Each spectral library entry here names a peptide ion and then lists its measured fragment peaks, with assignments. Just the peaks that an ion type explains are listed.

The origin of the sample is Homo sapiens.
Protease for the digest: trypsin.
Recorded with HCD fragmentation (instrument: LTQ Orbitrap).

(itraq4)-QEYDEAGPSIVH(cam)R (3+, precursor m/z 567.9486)
(468.2666,100) = y3
(680.3022,84) = b4
(668.3827,74) = y5
(581.3505,51) = y4
(765.4350,38) = y6
(175.1186,33) = y1
(110.0710,32) = immonium H
(369.1982,32) = y2
(809.3448,28) = b5
(294.1547,19) = internal VH(cam)
(136.0753,17) = immonium Y
(402.2119,17) = b2
(565.2742,16) = b3
(822.4564,15) = y7
(383.2203,12) = y6++
(167.0809,11) = internal PS-H2O
(273.1706,10) = b1
(351.1883,8) = y2-H2O
(157.0960,8) = internal PS-CO
(185.0908,7) = internal PS
(127.0856,7) = internal GP-CO
(155.0805,7) = internal GP
(411.7309,6) = y7++
(781.3419,5) = a5
(158.0913,5) = y1-NH3
(451.2401,5) = y3-NH3
(537.2811,5) = a3
Assignment confidence: 0.90